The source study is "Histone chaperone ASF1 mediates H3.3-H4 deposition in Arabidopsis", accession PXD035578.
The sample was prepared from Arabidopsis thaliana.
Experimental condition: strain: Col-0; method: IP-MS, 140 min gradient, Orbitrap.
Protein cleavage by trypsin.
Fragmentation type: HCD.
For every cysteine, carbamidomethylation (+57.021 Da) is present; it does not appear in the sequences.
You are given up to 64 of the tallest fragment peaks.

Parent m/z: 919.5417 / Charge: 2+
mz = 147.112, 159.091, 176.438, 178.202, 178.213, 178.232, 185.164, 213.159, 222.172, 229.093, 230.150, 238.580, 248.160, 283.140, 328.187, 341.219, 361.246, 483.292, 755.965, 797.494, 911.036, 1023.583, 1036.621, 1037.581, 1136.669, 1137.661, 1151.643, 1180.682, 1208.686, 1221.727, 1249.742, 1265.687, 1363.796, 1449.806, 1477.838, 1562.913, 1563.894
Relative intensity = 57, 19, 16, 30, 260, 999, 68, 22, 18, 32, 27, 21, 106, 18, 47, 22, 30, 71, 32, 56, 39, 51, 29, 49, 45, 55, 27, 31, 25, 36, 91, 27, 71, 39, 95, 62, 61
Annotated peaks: 248.160 [y2], 1477.838 [b13], 1249.742 [b11], 1363.796 [b12], 185.164 [a2], 147.112 [y1], 797.494 [b7], 1023.583 [b9], 328.187 [b3], 1136.669 [b10], 911.036 [p-NH3^2], 1180.682 [y10-NH3], 361.246 [y3], 230.150 [y2-H2O], 341.219 [int LLN], 213.159 [b2]
ID: LVDLSLRPELLNNLTK
ID confidence: 99%
Mods: none
Formula: C82H144N22O25
Monoisotopic mass: 1837.0673 Da
Precursor mass error: +0.8 ppm
Share of listed intensity explained: 31%
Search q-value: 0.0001
Order not fixed by the main ion series: L1-V2, L4-R7, P8-E9